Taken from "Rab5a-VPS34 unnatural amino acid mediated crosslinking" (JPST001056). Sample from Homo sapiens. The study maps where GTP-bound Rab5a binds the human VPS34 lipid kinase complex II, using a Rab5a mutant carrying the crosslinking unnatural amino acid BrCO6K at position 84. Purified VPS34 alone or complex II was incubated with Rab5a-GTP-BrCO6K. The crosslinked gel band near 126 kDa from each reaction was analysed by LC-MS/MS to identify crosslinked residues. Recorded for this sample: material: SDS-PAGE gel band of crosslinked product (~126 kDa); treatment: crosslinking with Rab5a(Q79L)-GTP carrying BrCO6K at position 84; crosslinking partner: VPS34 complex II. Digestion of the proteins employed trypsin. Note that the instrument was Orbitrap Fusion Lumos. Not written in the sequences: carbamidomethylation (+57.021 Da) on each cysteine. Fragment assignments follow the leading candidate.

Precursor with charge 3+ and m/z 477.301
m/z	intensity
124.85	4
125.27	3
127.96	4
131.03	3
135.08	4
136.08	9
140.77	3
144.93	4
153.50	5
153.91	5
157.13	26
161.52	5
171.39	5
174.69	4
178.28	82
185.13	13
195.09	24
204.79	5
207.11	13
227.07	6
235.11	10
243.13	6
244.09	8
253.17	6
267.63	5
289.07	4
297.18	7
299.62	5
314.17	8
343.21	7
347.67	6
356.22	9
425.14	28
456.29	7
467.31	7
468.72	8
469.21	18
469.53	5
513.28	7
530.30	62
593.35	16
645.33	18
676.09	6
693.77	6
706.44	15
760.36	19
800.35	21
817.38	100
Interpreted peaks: a2 157.13, y5 593.35, y6 706.44, b2 185.13, y3 343.21, y4 456.29, y5++ 297.18
Potential peptides: {"LAALELILHLAPR": "90%"}
Modified residues: none
Formula: C67H116N18O16
Calculated mass: 1428.8817 Da
Intensity explained: 14%
Cleavages seen: 5 of 12
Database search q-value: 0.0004
Protein match: Phosphoinositide 3-kinase regulatory subunit 4 (PIK3R4, Q99570)
Protein's organism: Homo sapiens